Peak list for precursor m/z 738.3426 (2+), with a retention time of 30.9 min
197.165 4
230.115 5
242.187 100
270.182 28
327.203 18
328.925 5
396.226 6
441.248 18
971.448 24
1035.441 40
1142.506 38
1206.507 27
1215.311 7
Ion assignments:
1035.441  y_9
1206.507  y_11 +GN
270.182  b_2 +[Carbamidomethyl]-VL
327.203  b_3 +G
441.248  b_4 +N
971.448  y_9-CH4SO
1142.506  y_11-CH4SO
242.187  a_2
Peptide: [Carbamidomethyl]-VLGNPSNEEM[Oxidation]NAK
Assignment confidence: outside chance, 25%
Other contenders: [Carbamidomethyl]-VLGNP[Oxidation]SNEEMNAK, outside chance, 10%; none of these, favoured, 65%
Observed mass: 1474.671 Da

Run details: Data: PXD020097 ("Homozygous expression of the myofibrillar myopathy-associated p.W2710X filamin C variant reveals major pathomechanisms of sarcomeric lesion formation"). The sample was sourced from Mus musculus. Recorded for this sample: material: soleus muscle fiber sarcoplasm, laser-microdissected; extract: tryptic digest. Protein digestion was performed with trypsin. Recorded on Q Exactive.